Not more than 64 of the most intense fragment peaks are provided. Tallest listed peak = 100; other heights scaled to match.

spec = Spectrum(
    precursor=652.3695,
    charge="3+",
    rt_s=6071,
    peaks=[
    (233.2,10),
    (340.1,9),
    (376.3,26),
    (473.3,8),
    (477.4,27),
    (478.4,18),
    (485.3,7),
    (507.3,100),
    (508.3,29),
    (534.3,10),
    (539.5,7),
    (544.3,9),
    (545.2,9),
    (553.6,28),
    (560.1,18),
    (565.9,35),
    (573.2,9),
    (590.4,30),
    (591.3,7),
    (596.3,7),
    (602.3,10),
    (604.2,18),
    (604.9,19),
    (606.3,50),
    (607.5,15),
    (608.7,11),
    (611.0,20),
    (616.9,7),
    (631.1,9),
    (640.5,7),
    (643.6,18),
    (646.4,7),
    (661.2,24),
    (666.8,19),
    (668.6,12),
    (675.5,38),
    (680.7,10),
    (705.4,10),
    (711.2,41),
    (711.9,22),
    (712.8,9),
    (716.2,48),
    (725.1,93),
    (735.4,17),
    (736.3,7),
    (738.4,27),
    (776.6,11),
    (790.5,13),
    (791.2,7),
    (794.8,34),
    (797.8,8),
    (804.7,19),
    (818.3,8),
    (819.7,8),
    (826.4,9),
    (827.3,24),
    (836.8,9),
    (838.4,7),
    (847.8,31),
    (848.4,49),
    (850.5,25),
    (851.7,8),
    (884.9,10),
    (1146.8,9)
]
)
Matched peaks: 376.3 y1 | 507.3 y2 | 606.3 y3 | 735.4 y4 | 850.5 y5 | 604.2 y6^2 | 661.2 y7^2 | 711.2 y8^2 | 804.7 y10^2 | 848.4 y11^2 | 565.9 y11^3 | 534.3 b5 | 553.6 b8^2 | 611.0 b9^2 | 675.5 b10^2 | 725.1 b11^2 | 790.5 b12^2 | 544.3 b8-H2O^2 | 716.2 b11-H2O^2 | 233.2 a2 | 646.4 prec-H2O^3 | 508.3 y2 M+1 | 607.5 y3 M+1 | 736.3 y4 M+1 | 851.7 y5 M+1
Peptide call: FLSGETLK(+229.16)DEVMK(+229.16)
ID confidence: 99%
PTMs: a TMT 6/10/11-plex tag on K8 and a TMT 6/10/11-plex tag on K13
Calculated mass: 1954.0851 Da
Matched intensity: 59%
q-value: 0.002
Protein match: Small ribosomal subunit protein uS5 (PAPYR_3438, A0ABQ9YN29)

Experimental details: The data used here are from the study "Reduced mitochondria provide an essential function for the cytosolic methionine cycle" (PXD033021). The sample is from Paratrimastix pyriformis. The protein sample was treated with trypsin for digestion. The mass spectrometer used was Orbitrap Fusion, with CID as the fragmentation method. Fragment masses are of low resolution, good to about 0.5 m/z.